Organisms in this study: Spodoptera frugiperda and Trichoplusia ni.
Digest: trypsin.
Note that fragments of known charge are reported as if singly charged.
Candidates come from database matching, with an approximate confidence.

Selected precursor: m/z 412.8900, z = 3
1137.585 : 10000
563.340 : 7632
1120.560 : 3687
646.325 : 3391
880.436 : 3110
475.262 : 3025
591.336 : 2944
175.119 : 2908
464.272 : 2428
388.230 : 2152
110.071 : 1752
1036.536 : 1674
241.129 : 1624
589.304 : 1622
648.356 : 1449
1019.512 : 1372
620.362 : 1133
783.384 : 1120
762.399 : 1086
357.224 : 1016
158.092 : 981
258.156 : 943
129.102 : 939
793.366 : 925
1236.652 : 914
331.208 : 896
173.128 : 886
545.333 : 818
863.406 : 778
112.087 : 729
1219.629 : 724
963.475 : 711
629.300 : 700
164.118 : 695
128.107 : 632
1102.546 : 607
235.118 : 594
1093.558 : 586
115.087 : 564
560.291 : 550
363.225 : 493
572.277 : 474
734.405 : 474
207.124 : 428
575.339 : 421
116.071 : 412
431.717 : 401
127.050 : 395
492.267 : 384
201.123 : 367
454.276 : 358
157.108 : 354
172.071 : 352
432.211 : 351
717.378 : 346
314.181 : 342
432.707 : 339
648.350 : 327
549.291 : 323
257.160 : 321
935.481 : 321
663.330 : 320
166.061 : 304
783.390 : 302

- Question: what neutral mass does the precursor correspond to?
  Mass (neutral) 1235.648 Da, computed as (m/z − 1.00728) × 3.

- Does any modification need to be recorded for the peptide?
  No, none to report.

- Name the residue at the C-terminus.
  Arginine (R)

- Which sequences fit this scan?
  VTRPHGNSGGVR, 99%

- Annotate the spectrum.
  imm. H at 110.07; imm. R-NH3 at 112.09; y1-H2O at 157.11; y1-NH3 at 158.09; int(GN) at 172.07; a2 at 173.13; y1 at 175.12; b2 at 201.12; int(PH-CO) at 207.12; int(PH) at 235.12; y2-NH3 at 257.16; int(TR) at 258.16; y3-NH3 at 314.18; y3 at 331.21; b3 at 357.22; y4 at 388.23; y9-H2O^2 at 431.72; y9-NH3^2 at 432.21; b4 at 454.28; y5 at 475.26; int(TRPH) at 492.27; y11-H2O^2 at 560.29; a5 at 563.34; y6-NH3 at 572.28; y6 at 589.30; b5 at 591.34; a6 at 620.36; y7-NH3 at 629.30; y7 at 646.33; b6 at 648.36; a7 at 734.41; b7 at 762.40; y8 at 783.38; y9-NH3 at 863.41; y9 at 880.44; a10 at 935.48; b10 at 963.48; y10-NH3 at 1019.51; y10 at 1036.54; y11-NH3 at 1120.56; y11 at 1137.59; prec at 1236.65